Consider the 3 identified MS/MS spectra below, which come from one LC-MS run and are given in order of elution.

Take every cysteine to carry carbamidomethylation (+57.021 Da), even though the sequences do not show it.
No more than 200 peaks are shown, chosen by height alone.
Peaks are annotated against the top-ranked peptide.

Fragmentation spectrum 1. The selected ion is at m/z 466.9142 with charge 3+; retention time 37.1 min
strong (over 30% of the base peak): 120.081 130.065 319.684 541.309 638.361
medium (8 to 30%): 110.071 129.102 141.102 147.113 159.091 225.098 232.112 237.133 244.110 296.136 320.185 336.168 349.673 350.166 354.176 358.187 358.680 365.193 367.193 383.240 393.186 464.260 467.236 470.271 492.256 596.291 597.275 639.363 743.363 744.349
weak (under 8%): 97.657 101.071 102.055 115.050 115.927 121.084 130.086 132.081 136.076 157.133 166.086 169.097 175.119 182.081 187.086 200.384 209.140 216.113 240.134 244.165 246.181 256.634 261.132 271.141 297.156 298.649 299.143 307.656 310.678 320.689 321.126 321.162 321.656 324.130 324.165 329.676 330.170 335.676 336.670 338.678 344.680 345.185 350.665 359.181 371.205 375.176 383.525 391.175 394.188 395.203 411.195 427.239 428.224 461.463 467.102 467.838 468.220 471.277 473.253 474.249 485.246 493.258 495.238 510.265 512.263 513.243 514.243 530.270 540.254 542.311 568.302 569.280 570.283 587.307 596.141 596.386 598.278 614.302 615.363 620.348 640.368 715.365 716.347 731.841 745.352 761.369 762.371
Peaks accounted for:
101.071 a1
110.071 immonium H
120.081 immonium F
121.084 immonium F isotope
129.102 y1-H2O
130.086 y1-NH3
141.102 internal PA-CO
147.113 y1
159.091 immonium W
169.097 internal PA
209.140 internal HV-CO
216.113 internal GW-CO
225.098 internal SH
237.133 internal HV
244.110 internal GW
246.181 y2
296.136 internal ASH
298.649 b4-H2O++
299.143 b4-NH3++
307.656 b4++
310.678 y6-H2O++
319.684 y6++
320.185 y6++ isotope
320.689 y6++ 2nd isotope
324.165 internal SHV
354.176 b2-NH3
371.205 b2
383.240 y3
391.175 internal GWF
393.186 internal PASH
394.188 internal PASH isotope
395.203 internal ASHV
411.195 b3-NH3
428.224 b3
470.271 y4
471.277 y4 isotope
492.256 internal PASHV
493.258 internal PASHV isotope
541.309 y5
542.311 y5 isotope
596.291 b4-H2O
597.275 b4-NH3
598.278 b4-NH3 isotope
614.302 b4
620.348 y6-H2O
638.361 y6
639.363 y6 isotope
640.368 y6 2nd isotope
743.363 b5-H2O
744.349 b5-NH3
745.352 b5-NH3 isotope
761.369 b5
762.371 b5 isotope
Possible sequences:
* QK[+114.0429]GWFPASHVK (secure)
Intensity explained: 68%
Residues whose order the peaks leave open: Q1-K2

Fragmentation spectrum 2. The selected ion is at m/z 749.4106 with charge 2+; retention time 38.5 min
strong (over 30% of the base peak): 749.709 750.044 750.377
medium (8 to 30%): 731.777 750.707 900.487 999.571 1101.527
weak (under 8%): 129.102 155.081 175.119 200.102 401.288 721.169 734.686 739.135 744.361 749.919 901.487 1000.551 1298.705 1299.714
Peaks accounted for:
175.119 y1
200.102 b2
401.288 y3
900.487 y8
901.487 y8 isotope
999.571 y9
1298.705 y11
1299.714 y11 isotope
Possible sequences:
* AQGK[+114.0429]VGQAQDILR (probable)
Intensity explained: 16%
Residues whose order the peaks leave open: A1-Q2, G3-K4, G6-D10

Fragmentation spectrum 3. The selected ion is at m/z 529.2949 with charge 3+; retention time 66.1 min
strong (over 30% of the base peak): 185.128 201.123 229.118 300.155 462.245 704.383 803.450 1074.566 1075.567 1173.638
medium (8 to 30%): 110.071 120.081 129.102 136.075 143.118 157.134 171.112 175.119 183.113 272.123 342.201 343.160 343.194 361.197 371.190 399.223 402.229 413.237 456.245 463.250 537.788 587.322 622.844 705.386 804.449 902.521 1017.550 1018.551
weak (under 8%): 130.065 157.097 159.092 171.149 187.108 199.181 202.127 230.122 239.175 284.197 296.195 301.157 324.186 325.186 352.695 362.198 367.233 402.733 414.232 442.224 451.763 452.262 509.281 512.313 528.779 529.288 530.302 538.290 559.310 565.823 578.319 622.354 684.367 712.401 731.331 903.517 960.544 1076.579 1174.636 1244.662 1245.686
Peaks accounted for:
129.102 internal VG-CO
143.118 internal AV-CO
157.097 internal VG
157.134 internal LA-CO
159.092 immonium W
171.112 internal AV
175.119 y1
185.128 internal LA
201.123 a2
202.127 a2 isotope
229.118 b2
230.122 b2 isotope
272.123 internal VGD
284.197 internal LAV
300.155 internal DLA
301.157 internal DLA isotope
342.201 b3
343.160 internal AVGD
352.695 y4++
361.197 y2
362.198 y2 isotope
371.190 internal VGDV
399.223 internal DLAV
402.229 y5++
402.733 y5++ isotope
413.237 b4
451.763 y6++
452.262 y6++ isotope
462.245 y3
463.250 y3 isotope
509.281 y7++
537.788 y8++
538.290 y8++ isotope
578.319 y9-H2O++
587.322 y9++
622.844 y10++
704.383 y4
705.386 y4 isotope
803.450 y5
804.449 y5 isotope
902.521 y6
903.517 y6 isotope
1017.550 y7
1018.551 y7 isotope
1074.566 y8
1075.567 y8 isotope
1076.579 y8 2nd isotope
1173.638 y9
1174.636 y9 isotope
1244.662 y10
Possible sequences:
* IDLAVGDVVK[+114.0429]TWR (secure)
Intensity explained: 87%
Residues whose order the peaks leave open: I1-D2

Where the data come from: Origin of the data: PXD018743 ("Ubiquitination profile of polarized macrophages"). The biological source of the sample is Mus musculus. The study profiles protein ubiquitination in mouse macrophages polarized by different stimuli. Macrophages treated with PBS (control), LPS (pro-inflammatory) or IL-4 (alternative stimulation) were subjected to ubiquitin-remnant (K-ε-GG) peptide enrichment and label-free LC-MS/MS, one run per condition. Sample conditions: material: macrophages; treatment: interleukin-4; extract: K-ε-GG ubiquitin remnant peptide enrichment. Proteolytic enzyme: trypsin. Spectra from Q Exactive, fragmentation method HCD.